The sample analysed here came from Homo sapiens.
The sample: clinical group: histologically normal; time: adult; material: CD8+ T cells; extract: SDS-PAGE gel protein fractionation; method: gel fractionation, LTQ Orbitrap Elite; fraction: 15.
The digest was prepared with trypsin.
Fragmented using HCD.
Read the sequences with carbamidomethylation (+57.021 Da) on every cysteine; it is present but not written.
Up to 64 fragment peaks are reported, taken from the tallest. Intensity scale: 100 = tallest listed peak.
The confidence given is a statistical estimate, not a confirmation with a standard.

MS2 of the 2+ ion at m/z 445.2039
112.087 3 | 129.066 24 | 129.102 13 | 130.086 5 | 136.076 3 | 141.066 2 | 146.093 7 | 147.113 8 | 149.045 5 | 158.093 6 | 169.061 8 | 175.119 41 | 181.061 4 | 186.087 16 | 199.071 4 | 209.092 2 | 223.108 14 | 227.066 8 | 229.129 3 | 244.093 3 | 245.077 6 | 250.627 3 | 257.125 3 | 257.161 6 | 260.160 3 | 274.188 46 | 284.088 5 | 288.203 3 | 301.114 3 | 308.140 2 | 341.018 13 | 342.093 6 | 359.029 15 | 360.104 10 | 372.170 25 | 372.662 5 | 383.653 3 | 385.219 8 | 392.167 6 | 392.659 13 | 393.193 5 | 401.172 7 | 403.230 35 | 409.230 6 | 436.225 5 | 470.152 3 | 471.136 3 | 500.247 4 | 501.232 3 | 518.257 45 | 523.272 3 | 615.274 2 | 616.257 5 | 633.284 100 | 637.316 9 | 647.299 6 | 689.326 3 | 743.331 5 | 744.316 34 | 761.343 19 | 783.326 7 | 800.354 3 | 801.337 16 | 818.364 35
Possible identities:
* AGQDDEVR, near certain, 99%
Modified residues: none
Mass error: -0.5 ppm
Explained intensity: 75%
Bonds covered: 7 of 7
Source protein: GA-binding protein subunit beta-1 (GABPB1, Q06547)
Protein positions: 16-23
Taxon: Homo sapiens
Observed mass: 888.393 Da
Residues whose order the peaks leave open: none
Fragment ions: 112.087 immonium R-NH3 | 129.066 b_2 | 158.093 y_1-NH3 | 175.119 y_1 | 186.087 int(GQ) | 227.066 int(DE-H2O) | 229.129 a_3 | 244.093 int(QD) | 245.077 int(DE) | 250.627 y_4-H2O²⁺ | 257.125 b_3 | 257.161 y_2-NH3 | 274.188 y_2 | 301.114 int(GQD) | 308.140 y_5-H2O²⁺ | 342.093 int(DDE-H2O) | 360.104 int(DDE) | 372.170 y_6-H2O²⁺ | 372.662 y_6-NH3²⁺ | 385.219 y_3-H2O | 401.172 y_7-NH3²⁺ | 403.230 y_3 | 470.152 b_5-NH3 | 500.247 y_4-H2O | 501.232 y_4-NH3 | 518.257 y_4 | 615.274 y_5-H2O | 616.257 y_5-NH3 | 633.284 y_5 | 743.331 y_6-H2O | 744.316 y_6-NH3 | 761.343 y_6 | 800.354 y_7-H2O | 801.337 y_7-NH3 | 818.364 y_7